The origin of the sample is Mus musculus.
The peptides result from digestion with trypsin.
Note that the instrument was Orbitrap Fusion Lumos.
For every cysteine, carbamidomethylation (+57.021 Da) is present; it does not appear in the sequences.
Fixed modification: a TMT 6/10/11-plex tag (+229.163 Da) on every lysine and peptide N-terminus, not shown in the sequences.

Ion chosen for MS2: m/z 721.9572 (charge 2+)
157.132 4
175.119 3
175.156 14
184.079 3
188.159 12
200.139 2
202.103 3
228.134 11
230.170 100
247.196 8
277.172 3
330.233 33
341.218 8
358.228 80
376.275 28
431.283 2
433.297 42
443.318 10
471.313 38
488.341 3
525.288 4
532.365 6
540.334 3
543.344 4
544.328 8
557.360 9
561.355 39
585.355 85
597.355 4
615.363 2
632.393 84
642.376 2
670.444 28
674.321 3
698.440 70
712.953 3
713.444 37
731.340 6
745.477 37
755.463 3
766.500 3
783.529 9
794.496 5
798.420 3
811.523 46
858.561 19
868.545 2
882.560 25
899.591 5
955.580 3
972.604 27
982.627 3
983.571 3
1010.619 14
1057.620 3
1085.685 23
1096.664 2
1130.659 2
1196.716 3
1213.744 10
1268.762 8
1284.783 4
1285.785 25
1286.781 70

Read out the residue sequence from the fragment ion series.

The 2+ precursor ion, m/z 721.9572, has neutral mass 1441.900 Da.

The y ladder begins at 19.018 (water plus a proton) and is read from the C-terminus:
y1 376.275: +357.257 = K(+229.16)
y2 433.297: +57.022 = G
y3 561.355: +128.058 = Q
y4 632.393: +71.038 = A
y5 745.477: +113.084 = L/I
y6 858.561: +113.084 = L/I
y7 972.604: +114.043 = N
y8 1085.685: +113.081 = L/I
Step from the final y ion to the whole peptide (MH+): 357.22 = Q with the terminal +229.16

b ladder, starting at 1.007 for a proton, read from the N-terminus:
b1 358.228: +357.221 = Q with the terminal +229.16
b2 471.313: +113.085 = L/I
b3 585.355: +114.042 = N
b4 698.440: +113.085 = L/I
b5 811.523: +113.083 = L/I
b6 882.560: +71.037 = A
b7 1010.619: +128.059 = Q
From the last b ion up to MH+ less water: 414.28 = maybe G + K(+229.16); order not shown

The peptide in the match is QLNLIAQGK, at 1441.902 Da by calculation. Note that the steps do not separate L from I.

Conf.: very strong
Peak labels: 230.170 is whole tag, 585.355 is b3, 632.393 is y4, 358.228 is b1, 698.440 is b4, 811.523 is b5, 433.297 is y2, 561.355 is y3, 471.313 is b2, 745.477 is y5, 713.444 is precursor-17^2, 330.233 is a1, 670.444 is a4, 376.275 is y1, 972.604 is y7, 882.560 is b6, 1085.685 is y8, 858.561 is y6, 1010.619 is b7, 228.134 is int LN, 443.318 is a2, 557.360 is a3, 783.529 is a5, 544.328 is y3-17, 341.218 is int LNL, 794.496 is b5-17, 543.344 is y8^2, 955.580 is y7-17, 712.953 is precursor-18^2, 982.627 is a7, 200.139 is int LN-28, 615.363 is y4-17